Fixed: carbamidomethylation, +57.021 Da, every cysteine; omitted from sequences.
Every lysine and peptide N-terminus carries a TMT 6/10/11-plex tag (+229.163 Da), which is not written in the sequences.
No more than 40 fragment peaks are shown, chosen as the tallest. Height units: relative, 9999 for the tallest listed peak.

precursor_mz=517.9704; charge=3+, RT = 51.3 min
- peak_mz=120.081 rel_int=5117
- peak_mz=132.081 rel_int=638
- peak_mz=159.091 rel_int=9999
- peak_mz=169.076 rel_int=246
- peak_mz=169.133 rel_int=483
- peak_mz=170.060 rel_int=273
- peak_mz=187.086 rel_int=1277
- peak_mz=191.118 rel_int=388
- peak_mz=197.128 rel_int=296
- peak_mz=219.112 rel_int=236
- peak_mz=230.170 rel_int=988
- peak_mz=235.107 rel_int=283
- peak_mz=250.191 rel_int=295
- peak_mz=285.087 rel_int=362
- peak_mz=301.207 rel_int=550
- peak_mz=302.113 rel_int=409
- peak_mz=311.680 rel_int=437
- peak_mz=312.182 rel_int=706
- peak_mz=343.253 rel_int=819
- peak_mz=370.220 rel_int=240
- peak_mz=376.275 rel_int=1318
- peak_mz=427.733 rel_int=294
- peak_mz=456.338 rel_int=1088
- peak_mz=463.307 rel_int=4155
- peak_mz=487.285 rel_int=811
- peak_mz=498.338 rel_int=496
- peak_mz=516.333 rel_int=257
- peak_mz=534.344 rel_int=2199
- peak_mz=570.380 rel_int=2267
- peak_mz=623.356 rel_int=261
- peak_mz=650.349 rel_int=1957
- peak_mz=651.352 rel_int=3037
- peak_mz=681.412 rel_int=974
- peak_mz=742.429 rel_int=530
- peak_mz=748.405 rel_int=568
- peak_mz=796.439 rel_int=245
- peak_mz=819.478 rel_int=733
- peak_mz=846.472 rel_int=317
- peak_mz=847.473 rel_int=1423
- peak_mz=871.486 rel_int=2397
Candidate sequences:
- LINWDFASK (confidence 0.99)
Formula: C68[13C]8H116N14[15N]2O18; Mass error: +2.0 ppm; Backbone bonds with an ion: 8 of 8; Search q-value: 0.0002; Measured neutral mass: 1550.889 Da; Residues the ladder does not order: none
Identified fragments: [(376.275, "y1"), (463.307, "y2"), (534.344, "y3"), (681.412, "y4"), (796.439, "y5"), (343.253, "b1"), (456.338, "b2"), (570.380, "b3"), (871.486, "b5"), (516.333, "y3-18"), (191.118, "internal FA-28"), (219.112, "internal FA"), (302.113, "internal WD"), (120.081, "imm F"), (159.091, "imm W"), (230.170, "tag ion")]

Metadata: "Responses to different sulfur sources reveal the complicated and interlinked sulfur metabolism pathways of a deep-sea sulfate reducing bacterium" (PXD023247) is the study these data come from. Sample origin: Oceanidesulfovibrio marinus. Sample conditions: run type: fraction series; strain: CS1; material: cells. Cleavage enzyme: trypsin. Fragmentation was carried out by HCD, with Q Exactive Plus as the instrument.